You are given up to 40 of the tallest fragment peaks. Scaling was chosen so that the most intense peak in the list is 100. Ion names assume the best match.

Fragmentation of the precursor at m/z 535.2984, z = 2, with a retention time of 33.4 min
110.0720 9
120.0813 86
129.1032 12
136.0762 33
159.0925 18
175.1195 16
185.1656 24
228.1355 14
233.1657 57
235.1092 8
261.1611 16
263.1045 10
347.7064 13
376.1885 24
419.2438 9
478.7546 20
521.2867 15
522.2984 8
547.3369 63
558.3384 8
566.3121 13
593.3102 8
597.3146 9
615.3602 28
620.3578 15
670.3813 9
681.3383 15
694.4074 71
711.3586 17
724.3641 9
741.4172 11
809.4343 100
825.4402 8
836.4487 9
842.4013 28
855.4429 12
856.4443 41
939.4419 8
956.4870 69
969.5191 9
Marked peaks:
120.0813 → F immonium
129.1032 → y1-H2O
233.1657 → a2
235.1092 → int. FD-CO
261.1611 → b2
263.1045 → int. FD
347.7064 → y5++
376.1885 → b3
478.7546 → y7++
547.3369 → y4
694.4074 → y5
809.4343 → y6
Candidates, best first: {"IFDFPFRK": 0.98}
PTMs: none; Chemical formula: C54H76N12O11; Bonds covered: 4 of 7; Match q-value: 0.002; Peptide ends: one end was not made by the enzyme

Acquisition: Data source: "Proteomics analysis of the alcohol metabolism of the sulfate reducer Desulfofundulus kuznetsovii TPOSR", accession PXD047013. The sample derives from Desulfofundulus sp. TPOSR. Sample details: strain: TPOSR (DSM 110707); genome: GCF_011393055.1; material: cells; treatment: lactate (20 mM) as electron donor; time: mid-exponential phase. Proteolysis: trypsin. The peptide ions were fragmented by HCD; the mass spectrometer was Orbitrap Exploris 480.